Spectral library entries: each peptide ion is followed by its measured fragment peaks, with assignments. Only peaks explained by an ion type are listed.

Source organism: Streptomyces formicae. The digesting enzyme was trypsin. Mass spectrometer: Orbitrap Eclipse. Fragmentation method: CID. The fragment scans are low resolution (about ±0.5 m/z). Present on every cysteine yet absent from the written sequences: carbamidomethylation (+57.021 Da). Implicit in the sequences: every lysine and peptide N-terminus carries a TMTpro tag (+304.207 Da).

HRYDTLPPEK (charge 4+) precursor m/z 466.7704
387.7 54 y4²⁺
396.6 31 b7³⁺
451.3 32 y1
545.8 100 b6²⁺
562.3 2 y2-H2O
580.4 10 y2
677.4 17 y3
678.3 4 y3+i
Confidence: 98%

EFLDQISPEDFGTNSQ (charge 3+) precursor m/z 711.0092
434.3 9 b1
489.2 17 y5-NH3
506.2 19 y5
653.3 11 y6
694.4 27 b3
695.4 13 b3+i
768.4 10 y7
809.5 8 b4
813.3 11 b11²⁺
937.5 68 b5
938.4 40 b5+i
993.4 45 b15²⁺
994.4 100 y9
995.4 65 y9+i
1050.6 32 b6
1051.5 23 b6+i
1063.4 11 y10-H2O
1064.4 21 y10-NH3
1081.5 59 y10
1137.6 24 b7
1138.5 18 b7+i
Confidence: 99%